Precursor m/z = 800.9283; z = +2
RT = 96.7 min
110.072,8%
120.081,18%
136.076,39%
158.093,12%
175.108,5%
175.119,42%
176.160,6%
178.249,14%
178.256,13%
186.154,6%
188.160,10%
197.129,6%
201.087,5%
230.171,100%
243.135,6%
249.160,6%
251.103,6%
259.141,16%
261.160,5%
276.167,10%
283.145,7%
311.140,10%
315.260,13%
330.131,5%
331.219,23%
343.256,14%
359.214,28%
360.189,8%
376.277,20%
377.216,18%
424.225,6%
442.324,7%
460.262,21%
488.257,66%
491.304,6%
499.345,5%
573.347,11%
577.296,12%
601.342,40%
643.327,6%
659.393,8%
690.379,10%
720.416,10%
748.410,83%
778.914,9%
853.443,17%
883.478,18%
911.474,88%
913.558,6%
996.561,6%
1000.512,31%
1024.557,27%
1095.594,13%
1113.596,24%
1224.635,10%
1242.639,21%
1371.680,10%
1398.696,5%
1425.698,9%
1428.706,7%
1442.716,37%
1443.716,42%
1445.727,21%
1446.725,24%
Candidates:
#1 (+229.16)-EEIFYIAETTR (99%)
Modifications: a TMT 6/10/11-plex tag on the N-terminus | Elemental formula: C70[13C]4H114N15[15N]O23 | Calculated monoisotopic mass: 1599.8347 Da | Precursor mass error: +4.6 ppm | Share of listed intensity explained: 72% | Cleavages seen: 10 of 10 | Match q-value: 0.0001 | Source protein: histidine kinase (Dhaf_2790, B8FX95) | Residues: 36-46 | Protein's organism: Desulfitobacterium hafniense | Precursor neutral mass: 1599.842 Da | Stretches of unproven order: none
Fragment matches:
110.072,8% (?)
120.081,18% (Imm-F)
136.076,39% (Imm-Y)
158.093,12% (y1-NH3)
175.108,5% (?)
175.119,42% (y1)
176.160,6% (?)
178.249,14% (?)
178.256,13% (?)
186.154,6% (?)
188.160,10% (?)
197.129,6% (?)
201.087,5% (AE internal)
230.171,100% (intact tag)
243.135,6% (EI internal)
249.160,6% (?)
251.103,6% (?)
259.141,16% (y2-NH3)
261.160,5% (IF internal)
276.167,10% (y2)
283.145,7% (FY-CO internal)
311.140,10% (FY internal)
315.260,13% (?)
330.131,5% (?)
331.219,23% (a1)
343.256,14% (?)
359.214,28% (b1)
360.189,8% (y3-NH3)
376.277,20% (?)
377.216,18% (y3)
424.225,6% (IFY internal)
442.324,7% (?)
460.262,21% (a2)
488.257,66% (b2)
491.304,6% (?)
499.345,5% (?)
573.347,11% (a3)
577.296,12% (y5)
601.342,40% (b3)
643.327,6% (?)
659.393,8% (?)
690.379,10% (y6)
720.416,10% (a4)
748.410,83% (b4)
778.914,9% (?)
853.443,17% (y7)
883.478,18% (a5)
911.474,88% (b5)
913.558,6% (?)
996.561,6% (a6)
1000.512,31% (y8)
1024.557,27% (b6)
1095.594,13% (b7)
1113.596,24% (y9)
1224.635,10% (b8)
1242.639,21% (y10)
1371.680,10% (?)
1398.696,5% (?)
1425.698,9% (?)
1428.706,7% (?)
1442.716,37% (?)
1443.716,42% (?)
1445.727,21% (?)
1446.725,24% (?)

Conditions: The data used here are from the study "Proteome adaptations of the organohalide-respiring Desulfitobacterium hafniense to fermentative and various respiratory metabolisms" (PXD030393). The origin of the sample is Desulfitobacterium hafniense DCB-2. Protein digestion was performed with trypsin. The spectra come from Orbitrap Fusion Lumos, and fragmentation was by HCD.